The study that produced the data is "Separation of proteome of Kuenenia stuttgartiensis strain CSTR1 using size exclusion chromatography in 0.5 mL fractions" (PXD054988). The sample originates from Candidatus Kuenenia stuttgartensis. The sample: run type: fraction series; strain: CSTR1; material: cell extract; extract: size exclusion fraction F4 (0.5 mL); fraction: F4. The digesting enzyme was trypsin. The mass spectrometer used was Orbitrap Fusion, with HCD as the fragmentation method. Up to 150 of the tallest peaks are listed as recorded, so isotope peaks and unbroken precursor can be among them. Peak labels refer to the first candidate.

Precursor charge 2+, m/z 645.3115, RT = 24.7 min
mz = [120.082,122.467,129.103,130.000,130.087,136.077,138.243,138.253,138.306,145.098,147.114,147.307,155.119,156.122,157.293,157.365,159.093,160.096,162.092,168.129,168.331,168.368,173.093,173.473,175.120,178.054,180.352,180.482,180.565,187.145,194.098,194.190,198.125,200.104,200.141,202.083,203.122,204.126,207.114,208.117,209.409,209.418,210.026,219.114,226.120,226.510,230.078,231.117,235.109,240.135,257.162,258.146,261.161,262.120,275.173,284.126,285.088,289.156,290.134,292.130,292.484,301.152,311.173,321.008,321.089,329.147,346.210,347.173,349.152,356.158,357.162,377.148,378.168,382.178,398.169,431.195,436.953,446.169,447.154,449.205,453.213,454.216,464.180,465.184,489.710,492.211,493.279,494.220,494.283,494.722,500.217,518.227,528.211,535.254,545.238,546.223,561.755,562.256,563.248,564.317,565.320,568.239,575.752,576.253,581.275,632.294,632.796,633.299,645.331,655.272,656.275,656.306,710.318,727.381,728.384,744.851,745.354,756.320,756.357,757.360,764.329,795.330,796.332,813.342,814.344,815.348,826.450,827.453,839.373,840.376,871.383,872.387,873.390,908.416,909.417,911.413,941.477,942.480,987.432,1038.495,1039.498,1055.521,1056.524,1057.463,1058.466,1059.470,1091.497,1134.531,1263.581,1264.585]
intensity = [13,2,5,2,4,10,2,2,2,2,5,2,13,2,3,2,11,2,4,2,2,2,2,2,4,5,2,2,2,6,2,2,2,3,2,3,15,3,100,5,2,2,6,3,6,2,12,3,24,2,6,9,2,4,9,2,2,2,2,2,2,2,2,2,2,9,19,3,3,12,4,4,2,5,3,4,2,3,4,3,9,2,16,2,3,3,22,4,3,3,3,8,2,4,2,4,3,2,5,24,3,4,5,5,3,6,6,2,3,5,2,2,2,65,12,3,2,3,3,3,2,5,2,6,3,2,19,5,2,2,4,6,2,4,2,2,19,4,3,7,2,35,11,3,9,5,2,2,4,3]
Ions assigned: y1+ +K 147.114, y2+ +Q 275.173, y3+ +A 346.210, y4+ +F 493.279, y5+ +A 564.317, y6+ +Y 727.381, y7+ +V 826.450, y8+ +D 941.477, y9+ +N 1055.521, b2+ +SF 235.109, b3+ +N 349.152, b4+ +D 464.180, b5+ +V 563.248, y1-H2O+ 129.103, y1-NH3+ 130.087, y2-H2O+ 257.162, y2-NH3+ 258.146, y9-NH3+ 1038.495, b4-H2O+ 446.169, b4-NH3+ 447.154, b5-H2O+ 545.238, b5-NH3+ 546.223, a2+ 207.114, a5+ 535.254, AQ internal 200.104, ND-CO internal 202.083, AF internal 219.114, ND internal 230.078, FN internal 262.120, NDV internal 329.147, FAQ internal 347.173, FND internal 377.148, DVY internal 378.168, YAF internal 382.178, DVYA internal 449.205, YAFA internal 453.213, NDVY internal 492.211, imm F 120.082, imm Y 136.077, a2+ isotope 208.117, YAFA internal isotope 454.216, b4+ isotope 465.184, y4+ isotope 494.283, y5+ isotope 565.320, y6+ isotope 728.384, y7+ isotope 827.453, y8+ isotope 942.480, y9-NH3+ isotope 1039.498, y9+ isotope 1056.524
Leading candidate: SFNDVYAFAQK - 0.99
Molecular formula: C60H84N14O18
Error: -0.3 ppm
Intensity explained: 62%
Cleavages seen: 9 of 10
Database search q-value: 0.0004
From protein: Glutamate dehydrogenase (gdh, Q1PVP6)
Species: Kuenenia stuttgartiensis
Order taken from the database: S1-F2